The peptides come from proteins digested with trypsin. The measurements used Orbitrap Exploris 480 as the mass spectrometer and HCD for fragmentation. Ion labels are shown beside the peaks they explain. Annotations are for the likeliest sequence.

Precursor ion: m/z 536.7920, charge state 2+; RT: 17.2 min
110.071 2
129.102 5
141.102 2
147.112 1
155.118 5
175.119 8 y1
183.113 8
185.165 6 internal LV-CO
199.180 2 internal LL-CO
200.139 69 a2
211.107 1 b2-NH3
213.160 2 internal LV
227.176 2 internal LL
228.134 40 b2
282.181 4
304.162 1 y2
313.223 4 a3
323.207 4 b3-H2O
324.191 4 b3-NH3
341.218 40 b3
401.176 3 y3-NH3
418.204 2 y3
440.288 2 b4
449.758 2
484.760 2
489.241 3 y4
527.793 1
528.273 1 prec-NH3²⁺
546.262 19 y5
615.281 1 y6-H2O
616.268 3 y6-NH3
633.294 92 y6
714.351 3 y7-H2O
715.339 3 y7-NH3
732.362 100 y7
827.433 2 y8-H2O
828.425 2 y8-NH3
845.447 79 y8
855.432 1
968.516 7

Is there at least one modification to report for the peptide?
Modifications to report: none.

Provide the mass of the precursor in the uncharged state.
With 1.00728 as the proton mass, (m/z − 1.00728) × 2 = 1071.569 Da.

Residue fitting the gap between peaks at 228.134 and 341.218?
Observed 113.084, residue mass 113.084, matched to leucine or isoleucine (L/I).

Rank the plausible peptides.
NLLVSGANER - almost certain